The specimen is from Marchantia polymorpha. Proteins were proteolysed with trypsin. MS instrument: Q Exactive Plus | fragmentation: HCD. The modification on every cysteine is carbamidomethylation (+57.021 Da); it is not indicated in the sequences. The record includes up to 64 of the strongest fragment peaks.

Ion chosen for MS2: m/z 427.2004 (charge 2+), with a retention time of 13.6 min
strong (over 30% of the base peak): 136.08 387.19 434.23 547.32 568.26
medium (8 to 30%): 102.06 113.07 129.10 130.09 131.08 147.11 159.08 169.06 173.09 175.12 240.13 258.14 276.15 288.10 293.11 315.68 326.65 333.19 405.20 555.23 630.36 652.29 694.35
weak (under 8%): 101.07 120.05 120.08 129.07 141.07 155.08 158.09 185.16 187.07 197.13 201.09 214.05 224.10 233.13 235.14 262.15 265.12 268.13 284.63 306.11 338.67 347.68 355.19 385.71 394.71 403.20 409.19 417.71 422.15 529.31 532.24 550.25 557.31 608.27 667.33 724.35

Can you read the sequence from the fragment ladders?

The uncharged mass of the precursor at m/z 427.2004 (2+) is 852.386 Da.

Series: y; read from: C-terminus; start: water plus a proton (19.018):
y1 147.11: +128.09 = K
y2 276.15: +129.04 = E
y3 405.20: +129.05 = E
y4 568.26: +163.06 = Y
y5 667.33: +99.07 = V
y6 724.35: +57.02 = G
How far from the last y ion to MH+? 129.04 = E

The matched sequence, EGVYEEK, has a theoretical mass of 852.387 Da.

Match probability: 99%
Peak annotations: 102.06 = a1, 129.10 = y1-H2O, 130.09 = y1-NH3, 136.08 = immonium Y, 147.11 = y1, 159.08 = a2, 169.06 = b2-H2O, 187.07 = b2, 258.14 = a3, 265.12 = internal YE-CO, 268.13 = b3-H2O, 276.15 = y2, 284.63 = y4(2+), 293.11 = internal YE, 387.19 = y3-H2O, 405.20 = y3, 422.15 = internal YEE, 550.25 = y4-H2O, 568.26 = y4, 667.33 = y5, 724.35 = y6
Probably mixed in: GTM(+15.99)LTASR, 2+, precursor 426.72. Ions: 175.12 = y1, 262.15 = y2, 306.11 = b3, 333.19 = y3, 434.23 = y4, 547.32 = y5, 694.35 = y6